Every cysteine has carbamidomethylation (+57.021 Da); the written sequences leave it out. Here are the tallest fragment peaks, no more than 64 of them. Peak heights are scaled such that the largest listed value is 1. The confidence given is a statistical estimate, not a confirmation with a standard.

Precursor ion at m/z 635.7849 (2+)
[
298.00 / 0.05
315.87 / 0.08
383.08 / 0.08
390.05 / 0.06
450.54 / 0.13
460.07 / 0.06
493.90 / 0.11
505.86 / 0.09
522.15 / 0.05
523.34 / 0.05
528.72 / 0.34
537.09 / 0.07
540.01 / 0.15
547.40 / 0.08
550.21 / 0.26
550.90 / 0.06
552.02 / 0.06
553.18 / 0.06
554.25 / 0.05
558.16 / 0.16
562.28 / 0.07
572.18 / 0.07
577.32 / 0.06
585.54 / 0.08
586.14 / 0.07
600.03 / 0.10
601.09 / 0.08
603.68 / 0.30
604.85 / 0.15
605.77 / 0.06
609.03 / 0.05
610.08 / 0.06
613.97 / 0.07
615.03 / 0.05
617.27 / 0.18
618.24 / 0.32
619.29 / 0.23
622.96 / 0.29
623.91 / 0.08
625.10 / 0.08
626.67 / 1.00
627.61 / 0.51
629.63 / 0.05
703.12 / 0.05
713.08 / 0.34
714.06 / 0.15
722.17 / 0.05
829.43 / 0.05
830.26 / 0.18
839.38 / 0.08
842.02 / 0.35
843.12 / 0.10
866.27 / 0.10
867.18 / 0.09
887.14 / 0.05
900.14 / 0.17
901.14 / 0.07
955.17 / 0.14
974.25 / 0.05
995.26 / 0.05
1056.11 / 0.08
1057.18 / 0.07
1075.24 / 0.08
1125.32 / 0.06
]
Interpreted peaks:
- 298.00: b3-H2O
- 315.87: b3
- 390.05: y3
- 528.72: y8^2
- 540.01: b5-H2O
- 550.21: y4
- 558.16: b5
- 586.14: y9^2
- 626.67: prec-H2O^2
- 703.12: b6-H2O
- 713.08: y5
- 714.06: y5 iso1
- 842.02: y6
- 843.12: y6 iso1
- 955.17: y7
- 995.26: b8
- 1056.11: y8
- 1057.18: y8 iso1
First choice: VDTIEYCNEK
Confidence in the match: likely
Alternatives: VDTLEYCNEK (unlikely)

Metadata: The digestion used trypsin. Fragmented by CID. Fragment masses are of low resolution, good to about 0.5 m/z.